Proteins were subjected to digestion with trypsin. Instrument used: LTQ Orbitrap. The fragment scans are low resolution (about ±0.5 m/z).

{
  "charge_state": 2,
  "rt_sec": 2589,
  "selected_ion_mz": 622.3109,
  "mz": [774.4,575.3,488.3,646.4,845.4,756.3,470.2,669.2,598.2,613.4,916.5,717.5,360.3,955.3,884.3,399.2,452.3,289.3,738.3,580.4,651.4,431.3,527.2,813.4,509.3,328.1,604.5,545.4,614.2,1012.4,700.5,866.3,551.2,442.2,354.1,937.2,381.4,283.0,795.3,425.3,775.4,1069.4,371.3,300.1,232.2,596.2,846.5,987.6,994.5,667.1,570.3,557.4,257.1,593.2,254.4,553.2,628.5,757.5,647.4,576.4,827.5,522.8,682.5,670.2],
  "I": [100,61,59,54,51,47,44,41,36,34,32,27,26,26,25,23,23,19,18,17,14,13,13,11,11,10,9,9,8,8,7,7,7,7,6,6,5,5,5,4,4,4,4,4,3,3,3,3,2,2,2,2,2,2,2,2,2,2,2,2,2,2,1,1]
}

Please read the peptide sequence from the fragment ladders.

The 2+ precursor at m/z 622.3109 corresponds to a neutral mass of 1242.607 Da.

The y ions, taken from the C-terminus, build up from water plus a proton (19.018):
y2 232.2: +213.2 = a gap (could be G + R, or N + V, in either order)
y3 289.3: +57.1 = G
y4 360.3: +71.0 = A
y5 431.3: +71.0 = A
y6 488.3: +57.0 = G
y7 575.3: +87.0 = S
y8 646.4: +71.1 = A
y9 717.5: +71.1 = A
y10 774.4: +56.9 = G
y11 845.4: +71.0 = A
y12 916.5: +71.1 = A
y13 987.6: +71.1 = A
Remainder from the last y ion to MH+: 256.0 = tentatively K/Q + K/Q

For the b series, read from the N-terminus and start from a proton (1.007):
b? 328.1: +327.1 = a stretch that the mass alone does not identify
b? 399.2: +71.1 = A
b? 470.2: +71.0 = A
b? 527.2: +57.0 = G
b? 598.2: +71.0 = A
b? 669.2: +71.0 = A
b? 756.3: +87.1 = S
b? 813.4: +57.1 = G
b? 884.3: +70.9 = A
b? 955.3: +71.0 = A
b? 1012.4: +57.1 = G
b? 1069.4: +57.0 = G
Gap between the last b ion and the whole peptide (MH+, less water): 156.2 = R

Sequence with mass gaps: <256.0>AAAGAASGAAGGR.

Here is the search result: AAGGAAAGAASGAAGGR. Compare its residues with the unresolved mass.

256.0 = AAGG (calculated 256.117)
The whole peptide comes to 1242.607 Da, against 1242.607 measured.

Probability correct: 0.99
Marked peaks:
232.2  y2
289.3  y3
360.3  y4
431.3  y5
488.3  y6
575.3  y7
646.4  y8
717.5  y9
774.4  y10
845.4  y11
916.5  y12
987.6  y13
551.2  y15^2
328.1  b5
399.2  b6
470.2  b7
527.2  b8
598.2  b9
669.2  b10
756.3  b11
813.4  b12
884.3  b13
955.3  b14
1012.4  b15
1069.4  b16
557.4  y7-H2O
381.4  b6-H2O
452.3  b7-H2O
509.3  b8-H2O
580.4  b9-H2O
651.4  b10-H2O
738.3  b11-H2O
795.3  b12-H2O
866.3  b13-H2O
994.5  b15-H2O
300.1  a5
371.3  a6
442.2  a7
570.3  a9
613.4  precursor-H2O^2
576.4  y7 13C
647.4  y8 13C
670.2  b10 13C
775.4  y10 13C
846.5  y11 13C